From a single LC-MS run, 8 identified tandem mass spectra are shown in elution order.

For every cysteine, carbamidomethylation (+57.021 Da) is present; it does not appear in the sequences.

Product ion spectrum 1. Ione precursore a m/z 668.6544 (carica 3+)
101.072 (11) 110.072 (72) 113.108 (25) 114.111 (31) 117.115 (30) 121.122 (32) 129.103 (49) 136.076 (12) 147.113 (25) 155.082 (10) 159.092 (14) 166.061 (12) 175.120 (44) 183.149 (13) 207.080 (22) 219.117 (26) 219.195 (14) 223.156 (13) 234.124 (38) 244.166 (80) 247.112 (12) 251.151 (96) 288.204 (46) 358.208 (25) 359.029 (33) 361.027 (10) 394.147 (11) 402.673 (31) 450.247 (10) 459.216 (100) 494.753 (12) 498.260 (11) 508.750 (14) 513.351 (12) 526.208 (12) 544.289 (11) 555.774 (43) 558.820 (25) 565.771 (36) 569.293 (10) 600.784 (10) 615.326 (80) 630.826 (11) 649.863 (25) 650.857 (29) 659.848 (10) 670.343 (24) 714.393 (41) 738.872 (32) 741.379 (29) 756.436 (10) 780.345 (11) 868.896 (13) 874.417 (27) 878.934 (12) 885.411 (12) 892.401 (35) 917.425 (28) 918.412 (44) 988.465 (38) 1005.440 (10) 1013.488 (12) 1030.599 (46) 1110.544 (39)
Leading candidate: LHQAHSQDVNCVAWNPK - 99%
Modifications: only the fixed ones | Molecular formula: C86H130N28O26S | Monoisotopic mass: 2002.9432 Da | Observed mass: 2002.941 Da
Matched peaks:
Imm-Q: 101.072
Imm-H: 110.072
y1-H2O: 129.103
y1: 147.113
Imm-W: 159.092
a2: 223.156
y2: 244.166
b2: 251.151
y3: 358.208
b4: 450.247
b8²⁺: 459.216
b9²⁺: 508.750
y4: 544.289
b10²⁺: 565.771
b5-H2O: 569.293
y5: 615.326
y6: 714.393
y15-NH3²⁺: 868.896
y7: 874.417
b8: 917.425
y8: 988.465

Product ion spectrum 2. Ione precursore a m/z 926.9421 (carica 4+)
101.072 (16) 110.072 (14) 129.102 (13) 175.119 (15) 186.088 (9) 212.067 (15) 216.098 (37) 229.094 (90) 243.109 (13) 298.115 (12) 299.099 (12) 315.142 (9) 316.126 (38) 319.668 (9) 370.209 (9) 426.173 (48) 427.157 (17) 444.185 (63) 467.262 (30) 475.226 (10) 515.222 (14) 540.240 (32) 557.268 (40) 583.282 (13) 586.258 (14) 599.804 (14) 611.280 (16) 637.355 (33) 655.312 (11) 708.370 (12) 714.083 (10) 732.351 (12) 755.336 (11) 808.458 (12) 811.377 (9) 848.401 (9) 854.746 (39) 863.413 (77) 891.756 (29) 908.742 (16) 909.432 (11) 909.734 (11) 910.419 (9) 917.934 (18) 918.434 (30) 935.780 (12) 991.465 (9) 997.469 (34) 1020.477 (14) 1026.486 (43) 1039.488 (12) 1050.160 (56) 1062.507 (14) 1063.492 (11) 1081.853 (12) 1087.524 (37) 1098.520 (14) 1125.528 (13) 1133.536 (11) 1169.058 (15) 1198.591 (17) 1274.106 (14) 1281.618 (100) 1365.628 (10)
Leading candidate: NNSQIASGQNQPQAAAGSHQLSMGQPHNAAGPSPHTL as its M+1 isotope - 90%
Modifications: none | Molecular formula: C152H239N53O54S | Monoisotopic mass: 3702.7306 Da | Observed mass: 3703.739 Da (M+1 peak)
Matched peaks:
Imm-Q: 101.072
Imm-H: 110.072
int GQ: 186.088
b2-NH3: 212.067
int SQ: 216.098
b2: 229.094
int QN: 243.109
b3-H2O: 298.115
b3-NH3: 299.099
b3: 316.126
y3: 370.209
b4-H2O: 426.173
b4-NH3: 427.157
b4: 444.185
y4: 467.262
b5-NH3: 540.240
b5: 557.268
y12²⁺: 599.804
b6-NH3: 611.280
y13-NH3²⁺: 655.312
y7: 708.370
y22³⁺: 732.351
b8-NH3: 755.336
y26³⁺: 854.746
y21²⁺: 1062.507
y33³⁺: 1087.524
y23²⁺: 1133.536
y24²⁺: 1169.058
y12: 1198.591
y26²⁺: 1281.618

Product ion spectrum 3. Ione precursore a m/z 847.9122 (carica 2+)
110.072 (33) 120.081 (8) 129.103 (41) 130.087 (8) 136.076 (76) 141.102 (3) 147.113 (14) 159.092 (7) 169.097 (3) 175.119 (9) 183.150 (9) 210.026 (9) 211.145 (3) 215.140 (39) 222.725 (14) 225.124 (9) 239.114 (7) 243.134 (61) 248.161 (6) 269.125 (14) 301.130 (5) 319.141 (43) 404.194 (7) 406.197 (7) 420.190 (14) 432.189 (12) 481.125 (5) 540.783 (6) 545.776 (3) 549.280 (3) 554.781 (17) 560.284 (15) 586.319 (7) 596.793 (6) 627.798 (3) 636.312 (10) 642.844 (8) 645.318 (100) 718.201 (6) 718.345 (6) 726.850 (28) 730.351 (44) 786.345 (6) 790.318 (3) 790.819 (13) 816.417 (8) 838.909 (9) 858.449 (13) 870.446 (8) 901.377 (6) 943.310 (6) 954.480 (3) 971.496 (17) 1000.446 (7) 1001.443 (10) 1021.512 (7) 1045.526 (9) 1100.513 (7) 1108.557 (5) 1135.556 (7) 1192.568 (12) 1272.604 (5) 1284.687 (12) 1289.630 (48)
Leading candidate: ELYPGNYKPNVTHY - 99%
Modifications: none | Molecular formula: C79H111N19O23 | Monoisotopic mass: 1693.8100 Da | Observed mass: 1693.810 Da
Matched peaks:
Imm-H: 110.072
Imm-Y: 136.076
a2: 215.140
b2-H2O: 225.124
int TH: 239.114
b2: 243.134
int PGN: 269.125
y2-H2O: 301.130
y2: 319.141
b3: 406.197
y3: 420.190
int YPGN: 432.189
int PNVTH: 549.280
int PGNYK: 560.284
y10²⁺: 596.793
y11-H2O²⁺: 636.312
y11²⁺: 645.318
y12²⁺: 726.850
y6: 730.351
precursor-H2O²⁺: 838.909
y7: 858.449
y8: 1021.512
y9: 1135.556
y10: 1192.568
y11-NH3: 1272.604
y11: 1289.630

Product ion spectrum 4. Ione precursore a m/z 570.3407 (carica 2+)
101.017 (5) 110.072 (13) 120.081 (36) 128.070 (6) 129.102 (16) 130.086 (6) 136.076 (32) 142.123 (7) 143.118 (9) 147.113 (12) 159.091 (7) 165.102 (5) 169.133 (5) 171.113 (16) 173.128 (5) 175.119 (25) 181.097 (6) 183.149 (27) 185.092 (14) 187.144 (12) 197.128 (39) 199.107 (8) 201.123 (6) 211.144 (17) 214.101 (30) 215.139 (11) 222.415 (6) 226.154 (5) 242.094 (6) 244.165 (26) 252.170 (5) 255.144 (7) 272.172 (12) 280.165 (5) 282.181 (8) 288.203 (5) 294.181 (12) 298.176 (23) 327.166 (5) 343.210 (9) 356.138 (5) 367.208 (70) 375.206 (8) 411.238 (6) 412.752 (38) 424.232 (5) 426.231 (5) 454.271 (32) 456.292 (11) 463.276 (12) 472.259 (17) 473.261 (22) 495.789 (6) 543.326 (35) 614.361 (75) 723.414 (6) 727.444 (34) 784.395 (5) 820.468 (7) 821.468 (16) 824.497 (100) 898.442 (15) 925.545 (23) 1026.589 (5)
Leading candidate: LTTPLASLAPR - 99%
Modifications: none | Molecular formula: C51H90N14O15 | Monoisotopic mass: 1138.6710 Da | Observed mass: 1138.667 Da
Matched peaks:
int TP-CO: 171.113
int SL-CO: 173.128
y1: 175.119
int TP-H2O: 181.097
int PL-CO: 183.149
a2: 187.144
b2-H2O: 197.128
int TP: 199.107
int SL: 201.123
int PL: 211.144
b2: 215.139
y2-NH3: 255.144
y2: 272.172
int PLA: 282.181
b3-H2O: 298.176
y3: 343.210
y8²⁺: 412.752
y9-H2O²⁺: 454.271
y4: 456.292
y9²⁺: 463.276
y5: 543.326
y6: 614.361
y7: 727.444
y8: 824.497
y9: 925.545
y10: 1026.589

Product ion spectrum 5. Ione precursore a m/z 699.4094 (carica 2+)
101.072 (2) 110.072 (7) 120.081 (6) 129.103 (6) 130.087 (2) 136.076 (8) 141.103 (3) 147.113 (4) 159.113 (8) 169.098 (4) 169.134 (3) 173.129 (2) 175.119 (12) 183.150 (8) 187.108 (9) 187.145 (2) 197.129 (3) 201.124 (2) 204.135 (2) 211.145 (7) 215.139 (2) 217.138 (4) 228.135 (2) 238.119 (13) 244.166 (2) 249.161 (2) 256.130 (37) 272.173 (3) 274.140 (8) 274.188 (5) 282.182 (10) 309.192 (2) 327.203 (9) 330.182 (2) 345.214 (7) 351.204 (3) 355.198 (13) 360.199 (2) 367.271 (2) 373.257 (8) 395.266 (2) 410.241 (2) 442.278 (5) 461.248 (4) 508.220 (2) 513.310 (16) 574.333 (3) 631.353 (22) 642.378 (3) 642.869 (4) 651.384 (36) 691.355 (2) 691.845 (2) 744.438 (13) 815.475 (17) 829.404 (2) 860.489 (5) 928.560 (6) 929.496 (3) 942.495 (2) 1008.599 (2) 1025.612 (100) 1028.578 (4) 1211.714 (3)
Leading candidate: VSSVPLAIGLTGQR - 99%
Modifications: none | Molecular formula: C61H108N18O19 | Monoisotopic mass: 1396.8038 Da | Observed mass: 1396.804 Da
Matched peaks:
Imm-Q: 101.072
a2: 159.113
b2-H2O: 169.098
int VP-CO: 169.134
y1: 175.119
int PL-CO: 183.150
b2: 187.108
int LT-CO: 187.145
int VP: 197.129
int PL: 211.145
int LT: 215.139
b3-H2O: 256.130
b3: 274.140
int PLA: 282.182
b4-H2O: 355.198
y3: 360.199
int PLAI: 395.266
y4: 461.248
y10²⁺: 513.310
y5: 574.333
y6: 631.353
y7: 744.438
y8: 815.475
y9: 928.560
y10: 1025.612
y12: 1211.714

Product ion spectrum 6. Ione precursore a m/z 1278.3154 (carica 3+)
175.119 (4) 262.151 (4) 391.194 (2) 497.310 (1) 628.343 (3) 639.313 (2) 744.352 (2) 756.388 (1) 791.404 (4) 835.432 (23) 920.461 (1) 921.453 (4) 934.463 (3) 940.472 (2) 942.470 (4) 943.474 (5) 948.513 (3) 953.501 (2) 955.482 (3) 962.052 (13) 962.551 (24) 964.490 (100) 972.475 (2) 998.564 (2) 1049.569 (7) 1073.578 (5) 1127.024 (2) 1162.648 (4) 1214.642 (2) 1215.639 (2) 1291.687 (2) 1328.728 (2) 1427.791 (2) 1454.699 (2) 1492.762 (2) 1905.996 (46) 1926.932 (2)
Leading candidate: VSSSLSPEGTLTVEAPM[Oxidation]PKLATQSNEITIPVTFESR - 90%
Modifications: oxidation on M17 | Molecular formula: C166H274N42O59S | Monoisotopic mass: 3831.9452 Da | Observed mass: 3831.924 Da
Matched peaks:
y1: 175.119
y2: 262.151
y3: 391.194
y5: 639.313
y7: 835.432
y8: 948.513
y17²⁺: 953.501
b19-H2O²⁺: 955.482
b19²⁺: 964.490
y9: 1049.569
y10: 1162.648
y22-H2O²⁺: 1214.642
y11: 1291.687
y13: 1492.762
y17: 1905.996

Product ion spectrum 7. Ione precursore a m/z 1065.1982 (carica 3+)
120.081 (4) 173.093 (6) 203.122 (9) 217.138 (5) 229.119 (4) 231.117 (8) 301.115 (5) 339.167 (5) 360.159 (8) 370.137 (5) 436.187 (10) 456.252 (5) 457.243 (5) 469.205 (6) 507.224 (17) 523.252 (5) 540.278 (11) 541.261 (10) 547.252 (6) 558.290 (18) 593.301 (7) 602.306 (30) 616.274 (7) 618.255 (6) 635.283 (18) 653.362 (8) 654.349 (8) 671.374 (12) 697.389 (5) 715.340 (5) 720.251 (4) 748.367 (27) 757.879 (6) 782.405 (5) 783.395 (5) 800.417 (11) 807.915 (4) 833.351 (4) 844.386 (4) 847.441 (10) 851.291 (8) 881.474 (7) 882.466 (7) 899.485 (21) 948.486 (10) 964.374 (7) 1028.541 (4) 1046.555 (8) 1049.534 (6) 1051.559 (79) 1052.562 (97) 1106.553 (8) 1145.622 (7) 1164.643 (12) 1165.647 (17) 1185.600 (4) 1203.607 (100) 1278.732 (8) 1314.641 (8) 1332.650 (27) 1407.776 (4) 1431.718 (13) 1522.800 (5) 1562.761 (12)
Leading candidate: TAASNLIEVFVDGQSVMVEPGTTVLQACEK - 99%
Modifications: only the fixed ones | Molecular formula: C137H225N35O48S2 | Monoisotopic mass: 3192.5683 Da | Observed mass: 3192.573 Da
Matched peaks:
Imm-F: 120.081
b2: 173.093
int VM-CO: 203.122
int EV: 229.119
int VM: 231.117
int DGQ: 301.115
y3: 436.187
y4: 507.224
b6-H2O: 540.278
b6-NH3: 541.261
b6: 558.290
y11-H2O²⁺: 593.301
y11²⁺: 602.306
y5-NH3: 618.255
y5: 635.283
b7-H2O: 653.362
b7-NH3: 654.349
b7: 671.374
y6: 748.367
b8-H2O: 782.405
b8-NH3: 783.395
b8: 800.417
y7: 847.441
b9-H2O: 881.474
b9-NH3: 882.466
b9: 899.485
y8: 948.486
b10-H2O: 1028.541
b10: 1046.555
y9: 1049.534
y10: 1106.553
b11: 1145.622
y11-H2O: 1185.600
y11: 1203.607
y12-H2O: 1314.641
y12: 1332.650
y13: 1431.718
y14: 1562.761
Probable co-eluting peptide: IMDSCDELIPEYLNFIR, 2+, precursor 1064.51. Ions: b3 360.159, b7 851.291, b8 964.374, y8 1051.559, y9 1164.643

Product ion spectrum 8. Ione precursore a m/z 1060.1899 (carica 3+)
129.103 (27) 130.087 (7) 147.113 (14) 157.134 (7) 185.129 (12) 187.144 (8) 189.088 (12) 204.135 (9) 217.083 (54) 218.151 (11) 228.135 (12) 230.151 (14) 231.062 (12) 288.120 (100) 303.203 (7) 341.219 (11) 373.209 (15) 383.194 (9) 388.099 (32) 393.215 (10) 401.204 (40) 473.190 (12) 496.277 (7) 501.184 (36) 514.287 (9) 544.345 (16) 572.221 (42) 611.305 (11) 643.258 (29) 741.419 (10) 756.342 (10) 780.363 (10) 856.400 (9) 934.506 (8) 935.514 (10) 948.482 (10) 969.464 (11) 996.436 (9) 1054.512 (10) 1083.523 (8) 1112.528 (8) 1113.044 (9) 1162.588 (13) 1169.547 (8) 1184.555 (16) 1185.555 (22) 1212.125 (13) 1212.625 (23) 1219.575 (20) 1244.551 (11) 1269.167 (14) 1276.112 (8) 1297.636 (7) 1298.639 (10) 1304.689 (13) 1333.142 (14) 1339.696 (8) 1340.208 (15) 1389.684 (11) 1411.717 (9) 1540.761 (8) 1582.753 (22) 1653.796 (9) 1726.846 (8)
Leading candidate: SEALLNITNN[Deamidated]GIHFAPLQTFTDEEMMIK - 85%; SEALLNITN[Deamidated]NGIHFAPLQTFTDEEMMIK - 15%
Modifications: deamidation on N10 | Molecular formula: C140H220N34O46S2 | Monoisotopic mass: 3177.5362 Da | Observed mass: 3177.548 Da
Matched peaks under the best match:
y1-H2O: 129.103
y1-NH3: 130.087
y1: 147.113
int AL-CO: 157.134
int AL: 185.129
a2: 189.088
b2: 217.083
int LN: 228.135
b3: 288.120
int LLN: 341.219
a4: 373.209
b4-H2O: 383.194
b4: 401.204
b5-H2O: 496.277
b5: 514.287
b6-NH3: 611.305
b7: 741.419
y6: 780.363
y16²⁺: 969.464
y8: 996.436
y18²⁺: 1054.512
y21²⁺: 1219.575
y10: 1244.551
y22²⁺: 1276.112
y23²⁺: 1333.142
y24²⁺: 1389.684
y13: 1582.753
y14: 1653.796

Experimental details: This sample is of Homo sapiens origin. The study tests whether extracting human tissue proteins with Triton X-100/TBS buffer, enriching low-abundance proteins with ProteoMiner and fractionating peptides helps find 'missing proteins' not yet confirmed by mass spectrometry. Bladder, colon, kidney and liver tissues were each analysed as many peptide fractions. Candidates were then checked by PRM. The sample: material: kidney tissue; method: LC-MS/MS, Q Exactive HF. The fragments were produced by HCD.